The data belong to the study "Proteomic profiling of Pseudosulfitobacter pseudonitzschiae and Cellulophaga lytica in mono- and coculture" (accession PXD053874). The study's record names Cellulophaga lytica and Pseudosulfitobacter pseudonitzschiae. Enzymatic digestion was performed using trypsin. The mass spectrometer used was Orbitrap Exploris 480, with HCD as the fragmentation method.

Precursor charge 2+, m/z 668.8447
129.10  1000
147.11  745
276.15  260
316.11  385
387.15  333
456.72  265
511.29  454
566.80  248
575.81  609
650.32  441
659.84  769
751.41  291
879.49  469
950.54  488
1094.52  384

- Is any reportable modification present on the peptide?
  Modifications to report: none.

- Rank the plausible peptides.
  ADEAAKKFEAEK
Assignment confidence: 0.99

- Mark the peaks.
  y1-H2O 129.10; p-H2O(2+) 659.84; y1 147.11; y10(2+) 575.81; y8 950.54; y7 879.49; y9(2+) 511.29; b3 316.11; b4 387.15; y6 751.41; y2 276.15; y10-H2O(2+) 566.80

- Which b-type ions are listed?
  b3 and b4.

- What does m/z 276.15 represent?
  The ion at m/z 276.15 is y2, corresponding to the last 2 residues (EK), charge 1+.